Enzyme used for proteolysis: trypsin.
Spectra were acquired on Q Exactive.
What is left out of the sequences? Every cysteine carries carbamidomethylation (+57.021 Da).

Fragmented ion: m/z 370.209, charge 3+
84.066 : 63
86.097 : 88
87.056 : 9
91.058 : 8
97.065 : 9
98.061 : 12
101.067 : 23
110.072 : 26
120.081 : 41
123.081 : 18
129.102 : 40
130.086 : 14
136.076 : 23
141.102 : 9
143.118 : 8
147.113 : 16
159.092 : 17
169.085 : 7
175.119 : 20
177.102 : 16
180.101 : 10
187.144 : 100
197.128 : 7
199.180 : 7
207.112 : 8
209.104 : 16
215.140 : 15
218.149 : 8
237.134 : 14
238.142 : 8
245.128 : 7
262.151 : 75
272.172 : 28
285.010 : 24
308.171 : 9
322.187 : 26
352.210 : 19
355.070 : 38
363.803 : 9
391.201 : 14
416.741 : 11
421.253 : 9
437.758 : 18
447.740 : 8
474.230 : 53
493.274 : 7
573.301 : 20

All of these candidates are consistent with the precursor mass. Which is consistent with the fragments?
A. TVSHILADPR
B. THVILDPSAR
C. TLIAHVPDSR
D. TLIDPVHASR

C.

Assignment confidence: near certain
Fragment assignments: [(86.097, "imm L/I"), (110.072, "imm H"), (175.119, "y_1"), (187.144, "a_2"), (197.128, "b_2-H2O"), (209.104, "int. AH"), (215.140, "b_2"), (237.134, "int. HV"), (245.128, "y_2-NH3"), (262.151, "y_2"), (308.171, "int. AHV"), (322.187, "int. IAH"), (391.201, "y_7++"), (421.253, "int. IAHV"), (447.740, "y_8++"), (474.230, "y_4"), (573.301, "y_5")]